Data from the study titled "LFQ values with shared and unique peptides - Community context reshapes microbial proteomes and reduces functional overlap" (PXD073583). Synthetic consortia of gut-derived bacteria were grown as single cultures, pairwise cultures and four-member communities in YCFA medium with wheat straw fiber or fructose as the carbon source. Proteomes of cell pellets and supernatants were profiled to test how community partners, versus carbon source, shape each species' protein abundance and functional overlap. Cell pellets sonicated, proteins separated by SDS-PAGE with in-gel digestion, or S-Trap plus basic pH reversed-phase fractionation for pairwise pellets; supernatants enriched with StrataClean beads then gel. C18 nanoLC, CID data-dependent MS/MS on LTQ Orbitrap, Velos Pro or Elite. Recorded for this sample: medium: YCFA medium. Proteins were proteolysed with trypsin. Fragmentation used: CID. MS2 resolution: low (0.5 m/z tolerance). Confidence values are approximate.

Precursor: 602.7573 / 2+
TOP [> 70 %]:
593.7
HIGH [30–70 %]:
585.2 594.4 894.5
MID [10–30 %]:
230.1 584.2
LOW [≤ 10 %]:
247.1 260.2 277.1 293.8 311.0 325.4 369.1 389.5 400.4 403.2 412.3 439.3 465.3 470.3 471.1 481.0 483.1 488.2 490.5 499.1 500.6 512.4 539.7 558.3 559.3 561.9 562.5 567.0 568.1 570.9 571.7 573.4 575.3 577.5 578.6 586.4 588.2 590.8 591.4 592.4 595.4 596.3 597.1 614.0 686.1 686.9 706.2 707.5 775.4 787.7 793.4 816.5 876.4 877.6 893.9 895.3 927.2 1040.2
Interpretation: YM(+15.99)TSDSDEIK
ID confidence: 0.99
Modified residues: oxidation on M2
Formula: C49H77N11O22S
Theoretical neutral mass: 1203.4965 Da
Error: +2.9 ppm
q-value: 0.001
Order not fixed by the main ion series: Y1-M2, S4-D5, S6-E8, I9-K10
Explained peaks: 260.2 [y2], 311.0 [b2], 412.3 [b3], 573.4 [y5-18], 591.4 [y5], 592.4 [y5+i], 593.7 [precursor-18^2], 596.3 [b5-18], 793.4 [y7], 876.4 [y8-18], 877.6 [y8-18+i], 894.5 [y8], 895.3 [y8+i], 927.2 [b8-18]